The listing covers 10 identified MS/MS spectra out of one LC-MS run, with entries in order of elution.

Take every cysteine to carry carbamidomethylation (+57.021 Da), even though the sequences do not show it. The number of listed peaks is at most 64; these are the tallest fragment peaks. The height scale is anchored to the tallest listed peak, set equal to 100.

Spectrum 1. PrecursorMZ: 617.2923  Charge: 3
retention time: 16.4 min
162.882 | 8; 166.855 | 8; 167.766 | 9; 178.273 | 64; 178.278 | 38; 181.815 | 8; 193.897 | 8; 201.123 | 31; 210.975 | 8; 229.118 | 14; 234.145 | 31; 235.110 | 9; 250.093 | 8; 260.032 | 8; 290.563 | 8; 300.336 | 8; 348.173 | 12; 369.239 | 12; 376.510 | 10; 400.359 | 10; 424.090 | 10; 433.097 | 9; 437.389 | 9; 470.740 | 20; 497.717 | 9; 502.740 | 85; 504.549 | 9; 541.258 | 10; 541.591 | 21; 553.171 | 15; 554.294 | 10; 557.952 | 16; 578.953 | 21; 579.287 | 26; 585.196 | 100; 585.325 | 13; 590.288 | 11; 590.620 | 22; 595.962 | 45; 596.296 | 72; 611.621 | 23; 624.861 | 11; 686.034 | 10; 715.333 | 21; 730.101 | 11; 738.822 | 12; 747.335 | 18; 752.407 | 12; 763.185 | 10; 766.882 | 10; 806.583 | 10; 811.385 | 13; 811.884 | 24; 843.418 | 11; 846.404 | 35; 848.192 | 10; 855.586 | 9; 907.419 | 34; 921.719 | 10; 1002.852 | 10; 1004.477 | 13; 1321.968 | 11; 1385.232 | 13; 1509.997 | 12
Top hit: DLKLDM[Oxidation]NPPDM[Oxidation]KGESK
Probability correct: 90%
Modified residues: oxidation on M6 and oxidation on M11
Monoisotopic mass: 1848.8598 Da
Precursor error: -2.5 ppm
Intensity explained: 49%
Backbone bonds with an ion: 8 of 15
Precursor neutral mass: 1848.855 Da
Matched peaks:
mz,ion
234.145,y2 +SK
348.173,y6(2+)
907.419,y8 +PD
1004.477,y9 +P
502.740,y9(2+)
747.335,y13(2+)
811.385,y14(2+) +K
541.258,y14(3+)
578.953,y15(3+) +L
229.118,b2 +DL
585.325,b5 +KLD
846.404,b7 +M[Oxidation]N
843.418,y8-CH4SO
470.740,y9-CH4SO(2+)
738.822,y13-NH3(2+)
715.333,b6-NH3
201.123,a2
595.962,prec-CH4SO(3+)
611.621,prec-NH3(3+)
579.287,y15(3+) iso1
596.296,prec-CH4SO(3+) iso1
811.884,y14(2+) iso1

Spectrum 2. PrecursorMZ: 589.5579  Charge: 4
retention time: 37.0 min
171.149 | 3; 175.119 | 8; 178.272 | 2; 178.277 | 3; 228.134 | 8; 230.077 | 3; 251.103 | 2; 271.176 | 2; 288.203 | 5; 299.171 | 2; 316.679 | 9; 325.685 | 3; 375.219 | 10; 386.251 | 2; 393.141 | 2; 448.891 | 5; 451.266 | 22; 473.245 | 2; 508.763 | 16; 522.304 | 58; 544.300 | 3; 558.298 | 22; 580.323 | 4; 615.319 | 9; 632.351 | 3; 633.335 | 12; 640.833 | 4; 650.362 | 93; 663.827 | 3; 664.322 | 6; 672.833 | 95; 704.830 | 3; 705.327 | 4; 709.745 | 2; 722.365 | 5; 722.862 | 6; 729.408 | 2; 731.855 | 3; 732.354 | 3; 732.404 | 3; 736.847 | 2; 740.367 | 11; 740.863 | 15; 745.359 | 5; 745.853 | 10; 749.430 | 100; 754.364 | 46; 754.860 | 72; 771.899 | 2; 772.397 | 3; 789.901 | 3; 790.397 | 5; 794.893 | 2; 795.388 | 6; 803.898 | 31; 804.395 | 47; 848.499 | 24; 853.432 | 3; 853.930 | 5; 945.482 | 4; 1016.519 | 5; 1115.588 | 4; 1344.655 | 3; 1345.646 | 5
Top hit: TKRPVM[Oxidation]SEAVNDYVVQAYIR
Probability correct: 99%
Modified residues: oxidation on M6
Monoisotopic mass: 2354.2053 Da
Precursor error: -1.2 ppm
Intensity explained: 88%
Backbone bonds with an ion: 14 of 19
Precursor neutral mass: 2354.202 Da
Matched peaks:
mz,ion
175.119,y1 +R
288.203,y2 +I
451.266,y3 +Y
522.304,y4 +A
650.362,y5 +Q
325.685,y5(2+)
749.430,y6 +V
375.219,y6(2+)
848.499,y7 +V
386.251,b3 +TKR
729.408,b6 +PVM[Oxidation]
945.482,b8 +SE
473.245,b8(2+)
1016.519,b9 +A
508.763,b9(2+)
1115.588,b10 +V
558.298,b10(2+)
615.319,b11(2+) +N
1344.655,b12 +D
672.833,b12(2+)
448.891,b12(3+)
754.364,b13(2+) +Y
803.898,b14(2+) +V
853.432,b15(2+) +V
271.176,y2-NH3
633.335,y5-NH3
732.404,y6-NH3
663.827,b12-H2O(2+)
664.322,b12-NH3(2+)
745.359,b13-H2O(2+)
745.853,b13-NH3(2+)
794.893,b14-H2O(2+)
795.388,b14-NH3(2+)
228.134,int(VQ)
230.077,int(ND)
299.171,int(VQA)
393.141,int(NDY)
754.860,b13(2+) iso1
804.395,b14(2+) iso1
853.930,b15(2+) iso1

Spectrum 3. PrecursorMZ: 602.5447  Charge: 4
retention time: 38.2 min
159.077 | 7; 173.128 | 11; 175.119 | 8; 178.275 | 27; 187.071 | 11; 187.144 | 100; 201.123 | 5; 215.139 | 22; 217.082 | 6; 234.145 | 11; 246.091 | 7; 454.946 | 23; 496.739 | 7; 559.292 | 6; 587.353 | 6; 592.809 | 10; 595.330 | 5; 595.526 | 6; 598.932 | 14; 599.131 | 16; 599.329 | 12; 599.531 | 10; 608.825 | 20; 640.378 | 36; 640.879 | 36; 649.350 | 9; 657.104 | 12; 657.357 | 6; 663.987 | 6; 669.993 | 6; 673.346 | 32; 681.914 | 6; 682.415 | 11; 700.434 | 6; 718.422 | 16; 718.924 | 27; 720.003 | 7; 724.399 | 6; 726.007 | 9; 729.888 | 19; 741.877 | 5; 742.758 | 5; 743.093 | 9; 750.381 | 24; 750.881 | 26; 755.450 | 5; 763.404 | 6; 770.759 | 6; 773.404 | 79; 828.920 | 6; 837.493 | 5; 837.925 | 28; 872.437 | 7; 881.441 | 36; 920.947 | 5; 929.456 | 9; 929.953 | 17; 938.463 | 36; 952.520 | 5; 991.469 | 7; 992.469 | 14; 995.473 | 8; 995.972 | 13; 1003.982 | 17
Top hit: TLGEMNSESLEVNYRHLAESK
Probability correct: 99%
Modified residues: none
Monoisotopic mass: 2406.1485 Da
Precursor error: +0.5 ppm
Intensity explained: 53%
Backbone bonds with an ion: 11 of 20
Precursor neutral mass: 2406.150 Da
Matched peaks:
mz,ion
234.145,y2 +SK
559.292,y9(2+)
608.825,y10(2+) +V
673.346,y11(2+) +E
729.888,y12(2+) +L
773.404,y13(2+) +S
837.925,y14(2+) +E
881.441,y15(2+) +S
938.463,y16(2+) +N
1003.982,y17(2+) +M
215.139,b2 +TL
828.920,y14-H2O(2+)
872.437,y15-H2O(2+)
929.456,y16-H2O(2+)
929.953,y16-NH3(2+)
995.473,y17-NH3(2+)
187.144,a2
159.077,int(GE-CO)
173.128,int(SL-CO)
187.071,int(GE)
201.123,int(SL)
217.082,int(SE)
246.091,int(MN)
995.972,y17-NH3(2+) iso1

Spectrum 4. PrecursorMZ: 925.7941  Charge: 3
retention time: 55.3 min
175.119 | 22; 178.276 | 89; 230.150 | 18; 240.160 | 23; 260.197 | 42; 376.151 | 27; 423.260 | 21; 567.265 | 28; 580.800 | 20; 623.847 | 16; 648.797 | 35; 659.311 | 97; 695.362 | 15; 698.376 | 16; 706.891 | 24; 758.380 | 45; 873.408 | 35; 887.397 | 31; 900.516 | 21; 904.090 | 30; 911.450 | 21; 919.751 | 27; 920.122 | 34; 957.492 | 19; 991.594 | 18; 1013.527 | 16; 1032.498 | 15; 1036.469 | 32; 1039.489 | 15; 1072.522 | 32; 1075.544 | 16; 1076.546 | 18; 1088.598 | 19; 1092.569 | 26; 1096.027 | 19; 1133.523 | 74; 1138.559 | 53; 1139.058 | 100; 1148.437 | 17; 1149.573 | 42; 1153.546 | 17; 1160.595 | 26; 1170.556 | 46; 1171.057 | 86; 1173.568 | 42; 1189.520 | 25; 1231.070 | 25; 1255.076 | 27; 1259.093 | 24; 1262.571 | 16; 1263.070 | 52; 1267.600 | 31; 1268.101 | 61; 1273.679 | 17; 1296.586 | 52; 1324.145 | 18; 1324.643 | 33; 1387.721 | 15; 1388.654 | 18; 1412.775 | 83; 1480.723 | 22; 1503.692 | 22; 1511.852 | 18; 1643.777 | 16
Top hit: KILDEREEFINNTTDEELYYIK
Probability correct: 99%
Modified residues: none
Monoisotopic mass: 2774.3651 Da
Precursor error: -1.7 ppm
Intensity explained: 24%
Backbone bonds with an ion: 12 of 21
Precursor neutral mass: 2774.360 Da
Matched peaks:
mz,ion
260.197,y2 +IK
423.260,y3 +Y
957.492,y7
1072.522,y8 +D
1173.568,y9 +T
1388.654,y11 +NT
1153.546,y18(2+)
1267.600,y20(2+) +LD
1324.145,y21(2+) +I
1013.527,b8
1160.595,b9 +F
580.800,b9(2+)
1273.679,b10 +I
1387.721,b11 +N
1259.093,y20-NH3(2+)
920.122,prec-NH3(3+)
1268.101,y20(2+) iso1
1324.643,y21(2+) iso1

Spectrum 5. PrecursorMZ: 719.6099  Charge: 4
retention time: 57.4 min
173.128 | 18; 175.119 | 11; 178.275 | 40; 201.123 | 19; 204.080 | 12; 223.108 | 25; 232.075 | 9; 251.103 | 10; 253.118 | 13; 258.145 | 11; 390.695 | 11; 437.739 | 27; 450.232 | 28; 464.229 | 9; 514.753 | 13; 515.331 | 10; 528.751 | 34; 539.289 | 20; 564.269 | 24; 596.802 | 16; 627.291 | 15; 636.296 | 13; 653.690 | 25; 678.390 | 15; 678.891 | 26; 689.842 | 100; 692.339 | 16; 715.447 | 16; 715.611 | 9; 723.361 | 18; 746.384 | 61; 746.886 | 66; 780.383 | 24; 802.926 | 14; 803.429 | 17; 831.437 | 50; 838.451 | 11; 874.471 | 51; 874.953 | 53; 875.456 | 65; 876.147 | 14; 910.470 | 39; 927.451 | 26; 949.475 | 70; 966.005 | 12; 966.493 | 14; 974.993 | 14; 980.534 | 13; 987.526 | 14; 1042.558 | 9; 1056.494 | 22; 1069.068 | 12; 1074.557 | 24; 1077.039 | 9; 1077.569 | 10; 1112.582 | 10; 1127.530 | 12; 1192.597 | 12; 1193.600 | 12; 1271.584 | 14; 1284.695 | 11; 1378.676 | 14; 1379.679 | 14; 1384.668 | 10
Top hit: CAALHGLGFEASGLIWDKPNGYSNGLK
Probability correct: 99%
Modified residues: only the fixed ones
Monoisotopic mass: 2874.4123 Da
Precursor error: -0.6 ppm
Intensity explained: 67%
Backbone bonds with an ion: 13 of 26
Precursor neutral mass: 2874.410 Da
Matched peaks:
mz,ion
949.475,y9
1077.569,y10 +K
539.289,y10(2+)
1192.597,y11 +D
596.802,y11(2+)
1378.676,y12 +W
689.842,y12(2+)
746.384,y13(2+) +I
802.926,y14(2+) +L
831.437,y15(2+) +G
874.953,y16(2+) +S
910.470,y17(2+) +A
974.993,y18(2+) +E
1077.039,y20(2+) +GF
232.075,b2 +CA
723.361,b7
780.383,b8 +G
390.695,b8(2+)
927.451,b9 +F
464.229,b9(2+)
1056.494,b10 +E
528.751,b10(2+)
1127.530,b11 +A
564.269,b11(2+)
1271.584,b13 +SG
636.296,b13(2+)
1384.668,b14 +L
627.291,b13-H2O(2+)
204.080,a2
223.108,int(YS-CO)
251.103,int(YS)
258.145,int(SGL)
746.886,y13(2+) iso1
803.429,y14(2+) iso1
875.456,y16(2+) iso1
1193.600,y11 iso1
1379.679,y12 iso1

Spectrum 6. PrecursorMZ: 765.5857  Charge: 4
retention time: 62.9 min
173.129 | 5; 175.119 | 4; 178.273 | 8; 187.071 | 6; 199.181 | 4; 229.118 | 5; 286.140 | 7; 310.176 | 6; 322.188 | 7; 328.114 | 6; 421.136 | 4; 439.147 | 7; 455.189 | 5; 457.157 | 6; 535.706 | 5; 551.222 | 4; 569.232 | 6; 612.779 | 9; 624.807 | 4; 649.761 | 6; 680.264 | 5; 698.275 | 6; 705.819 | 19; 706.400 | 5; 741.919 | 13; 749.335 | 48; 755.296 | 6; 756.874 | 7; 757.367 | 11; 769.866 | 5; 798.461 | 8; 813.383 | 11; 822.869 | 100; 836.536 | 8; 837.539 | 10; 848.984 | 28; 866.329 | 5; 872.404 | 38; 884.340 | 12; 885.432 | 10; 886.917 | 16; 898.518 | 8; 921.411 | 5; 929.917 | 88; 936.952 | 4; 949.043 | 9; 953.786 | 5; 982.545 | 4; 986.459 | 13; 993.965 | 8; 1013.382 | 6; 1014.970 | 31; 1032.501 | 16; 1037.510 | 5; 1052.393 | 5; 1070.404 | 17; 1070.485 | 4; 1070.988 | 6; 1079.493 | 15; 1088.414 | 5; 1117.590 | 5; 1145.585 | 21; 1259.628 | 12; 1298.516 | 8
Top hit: EGNTANEGEEGLDVFSWTEEEEREFR
Probability correct: 90%
Modified residues: none
Monoisotopic mass: 3058.3064 Da
Precursor error: +2.4 ppm
Intensity explained: 61%
Backbone bonds with an ion: 12 of 25
Precursor neutral mass: 3058.314 Da
Matched peaks:
mz,ion
175.119,y1 +R
322.188,y2 +F
612.779,y9(2+)
705.819,y10(2+) +W
749.335,y11(2+) +S
822.869,y12(2+) +F
872.404,y13(2+) +V
929.917,y14(2+) +D
986.459,y15(2+) +L
1014.970,y16(2+) +G
1079.493,y17(2+) +E
187.071,b2 +EG
1088.414,b11
921.411,y14-NH3(2+)
1070.485,y17-H2O(2+)
455.189,b5-H2O
569.232,b6-H2O
698.275,b7-H2O
755.296,b8-H2O
884.340,b9-H2O
1013.382,b10-H2O
1070.404,b11-H2O
1298.516,b13-H2O
229.118,int(LD)
286.140,int(GLD)
1070.988,y17-H2O(2+) iso1

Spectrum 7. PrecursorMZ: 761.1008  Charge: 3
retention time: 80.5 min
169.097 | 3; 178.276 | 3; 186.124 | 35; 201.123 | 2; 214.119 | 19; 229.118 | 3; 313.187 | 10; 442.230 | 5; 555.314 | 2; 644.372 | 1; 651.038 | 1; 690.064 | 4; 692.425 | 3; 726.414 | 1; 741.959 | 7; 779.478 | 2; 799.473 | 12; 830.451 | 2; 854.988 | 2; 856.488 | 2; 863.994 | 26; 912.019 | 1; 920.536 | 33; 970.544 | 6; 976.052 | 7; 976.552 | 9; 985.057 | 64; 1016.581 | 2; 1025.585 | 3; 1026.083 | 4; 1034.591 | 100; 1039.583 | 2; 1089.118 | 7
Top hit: NVVELEDVQEAVRLIRSAIK
Probability correct: 90%
Modified residues: none
Monoisotopic mass: 2280.2801 Da
Precursor error: +0.2 ppm
Intensity explained: 90%
Backbone bonds with an ion: 7 of 19
Precursor neutral mass: 2280.281 Da
Matched peaks:
mz,ion
692.425,y12(2+)
741.959,y13(2+) +V
799.473,y14(2+) +D
863.994,y15(2+) +E
920.536,y16(2+) +L
985.057,y17(2+) +E
1034.591,y18(2+) +V
690.064,y18(3+)
214.119,b2 +NV
313.187,b3 +V
442.230,b4 +E
555.314,b5 +L
201.123,y4-NH3(2+)
854.988,y15-H2O(2+)
912.019,y16-NH3(2+)
976.552,y17-NH3(2+)
1025.585,y18-H2O(2+)
1026.083,y18-NH3(2+)
186.124,a2
229.118,int(VE)

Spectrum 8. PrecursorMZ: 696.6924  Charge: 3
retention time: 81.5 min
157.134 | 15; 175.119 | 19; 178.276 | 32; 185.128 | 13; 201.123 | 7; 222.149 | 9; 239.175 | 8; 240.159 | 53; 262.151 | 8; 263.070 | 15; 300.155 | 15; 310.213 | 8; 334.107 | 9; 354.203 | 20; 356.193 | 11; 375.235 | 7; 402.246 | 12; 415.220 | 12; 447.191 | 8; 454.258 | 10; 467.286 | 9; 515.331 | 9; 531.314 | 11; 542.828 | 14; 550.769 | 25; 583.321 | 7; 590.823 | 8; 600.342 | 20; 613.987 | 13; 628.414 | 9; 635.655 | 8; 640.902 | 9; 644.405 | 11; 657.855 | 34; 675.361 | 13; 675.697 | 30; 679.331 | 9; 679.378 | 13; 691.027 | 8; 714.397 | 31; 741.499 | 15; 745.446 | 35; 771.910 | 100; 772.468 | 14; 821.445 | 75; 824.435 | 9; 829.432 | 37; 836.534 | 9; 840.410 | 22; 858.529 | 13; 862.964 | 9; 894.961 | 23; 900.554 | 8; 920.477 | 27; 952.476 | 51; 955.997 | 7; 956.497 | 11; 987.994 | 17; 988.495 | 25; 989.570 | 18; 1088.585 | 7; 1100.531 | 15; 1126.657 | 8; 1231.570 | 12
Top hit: LADM[Oxidation]VDIDDVEEALRLVR
Probability correct: 99%
Modified residues: oxidation on M4
Monoisotopic mass: 2087.0569 Da
Precursor error: -0.7 ppm
Intensity explained: 49%
Backbone bonds with an ion: 10 of 17
Precursor neutral mass: 2087.055 Da
Matched peaks:
mz,ion
175.119,y1 +R
542.828,y9(2+)
600.342,y10(2+) +D
657.855,y11(2+) +D
714.397,y12(2+) +I
771.910,y13(2+) +D
821.445,y14(2+) +V
894.961,y15(2+) +M[Oxidation]
952.476,y16(2+) +D
987.994,y17(2+) +A
185.128,b2 +LA
300.155,b3 +D
447.191,b4 +M[Oxidation]
862.964,y15-CH4SO(2+)
920.477,y16-CH4SO(2+)
955.997,y17-CH4SO(2+)
157.134,a2
675.361,prec-CH4SO(3+)
334.107,int(ADM[Oxidation])
675.697,prec-CH4SO(3+) iso1
956.497,y17-CH4SO(2+) iso1
988.495,y17(2+) iso1

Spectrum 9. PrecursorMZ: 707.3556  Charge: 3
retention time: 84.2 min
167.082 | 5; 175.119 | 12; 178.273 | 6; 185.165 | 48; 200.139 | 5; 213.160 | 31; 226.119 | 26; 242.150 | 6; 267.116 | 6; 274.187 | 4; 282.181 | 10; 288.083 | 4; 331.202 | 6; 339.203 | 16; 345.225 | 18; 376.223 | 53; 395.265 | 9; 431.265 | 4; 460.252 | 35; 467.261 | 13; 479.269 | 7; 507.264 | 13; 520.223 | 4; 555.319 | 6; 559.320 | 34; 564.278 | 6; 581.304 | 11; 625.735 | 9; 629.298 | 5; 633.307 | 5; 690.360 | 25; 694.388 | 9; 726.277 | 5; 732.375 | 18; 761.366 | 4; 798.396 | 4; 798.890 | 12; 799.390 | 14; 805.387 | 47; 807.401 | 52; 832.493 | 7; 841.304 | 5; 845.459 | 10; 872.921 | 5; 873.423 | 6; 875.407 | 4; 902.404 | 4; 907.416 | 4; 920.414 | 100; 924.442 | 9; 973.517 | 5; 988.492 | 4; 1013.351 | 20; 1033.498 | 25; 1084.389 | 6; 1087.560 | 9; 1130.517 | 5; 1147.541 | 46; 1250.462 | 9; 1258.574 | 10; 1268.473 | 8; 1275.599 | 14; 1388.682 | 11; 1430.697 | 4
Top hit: VIYMPQIQNLDDMVDAVR
Probability correct: 99%
Modified residues: none
Monoisotopic mass: 2119.0442 Da
Precursor error: +0.4 ppm
Intensity explained: 82%
Backbone bonds with an ion: 15 of 17
Precursor neutral mass: 2119.045 Da
Matched peaks:
mz,ion
175.119,y1 +R
274.187,y2 +V
345.225,y3 +A
460.252,y4 +D
559.320,y5 +V
690.360,y6 +M
805.387,y7 +D
920.414,y8 +D
1033.498,y9 +L
1147.541,y10 +N
1275.599,y11 +Q
1388.682,y12 +I
807.401,y14(2+) +PQ
872.921,y15(2+) +M
213.160,b2 +VI
376.223,b3 +Y
507.264,b4 +M
732.375,b6 +PQ
845.459,b7 +I
973.517,b8 +Q
1087.560,b9 +N
1430.697,b12 +LDD
902.404,y8-H2O
1130.517,y10-NH3
1258.574,y11-NH3
629.298,y11-H2O(2+)
798.396,y14-H2O(2+)
798.890,y14-NH3(2+)
185.165,a2
479.269,a4
226.119,int(PQ)
242.150,int(QI)
339.203,int(PQI)
467.261,int(PQIQ)
520.223,int(YMPQ)
581.304,int(PQIQN)
694.388,int(PQIQNL)
799.390,y14-NH3(2+) iso1
873.423,y15(2+) iso1

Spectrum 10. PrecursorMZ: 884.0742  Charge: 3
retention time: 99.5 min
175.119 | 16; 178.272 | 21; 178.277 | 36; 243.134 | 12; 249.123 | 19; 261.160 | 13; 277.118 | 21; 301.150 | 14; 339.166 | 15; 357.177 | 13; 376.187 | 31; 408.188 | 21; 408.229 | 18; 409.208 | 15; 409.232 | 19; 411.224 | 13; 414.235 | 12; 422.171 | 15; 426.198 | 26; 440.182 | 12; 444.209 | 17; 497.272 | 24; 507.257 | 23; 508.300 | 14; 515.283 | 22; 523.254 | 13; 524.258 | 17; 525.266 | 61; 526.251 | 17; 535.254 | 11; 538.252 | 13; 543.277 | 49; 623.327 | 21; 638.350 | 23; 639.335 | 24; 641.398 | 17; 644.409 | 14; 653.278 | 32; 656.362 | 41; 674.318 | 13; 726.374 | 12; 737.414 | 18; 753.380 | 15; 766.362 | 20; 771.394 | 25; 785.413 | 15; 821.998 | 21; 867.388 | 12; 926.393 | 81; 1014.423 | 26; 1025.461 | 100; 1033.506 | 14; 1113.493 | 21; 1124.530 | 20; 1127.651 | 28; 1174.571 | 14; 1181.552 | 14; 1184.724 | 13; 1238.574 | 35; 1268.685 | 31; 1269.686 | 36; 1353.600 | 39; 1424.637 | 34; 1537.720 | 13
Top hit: EFYLEGGAM[Oxidation]VLADGGVVCIDEFDK
Probability correct: 99%
Modified residues: oxidation on M9
Monoisotopic mass: 2649.1979 Da
Precursor error: +1.1 ppm
Intensity explained: 38%
Backbone bonds with an ion: 16 of 23
Precursor neutral mass: 2649.201 Da
Matched peaks:
mz,ion
409.208,y3 +FDK
538.252,y4 +E
653.278,y5 +D
766.362,y6 +I
926.393,y7 +C
1025.461,y8 +V
1124.530,y9 +V
1181.552,y10 +G
1238.574,y11 +G
1353.600,y12 +D
1424.637,y13 +A
1537.720,y14 +L
277.118,b2 +EF
440.182,b3 +Y
867.388,b8
1014.423,b9 +M[Oxidation]
1113.493,b10 +V
422.171,b3-H2O
535.254,b4-H2O
249.123,a2
357.177,int(LEGG)

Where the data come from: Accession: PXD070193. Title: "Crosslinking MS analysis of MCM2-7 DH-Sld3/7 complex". The sample comes from Saccharomyces cerevisiae. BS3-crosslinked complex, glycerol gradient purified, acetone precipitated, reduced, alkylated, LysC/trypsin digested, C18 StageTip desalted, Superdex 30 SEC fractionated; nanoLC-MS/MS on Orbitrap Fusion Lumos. Sample conditions: run type: fraction series; material: purified MCM2-7 double hexamer-Sld3/Sld7 protein complex; treatment: BS3 crosslinking; dose: 5 mM BS3; extract: tryptic peptides, size exclusion enriched crosslinked peptides; fraction: SEC fraction 8. Protease for the digest: trypsin. Acquisition instrument: Orbitrap Fusion Lumos.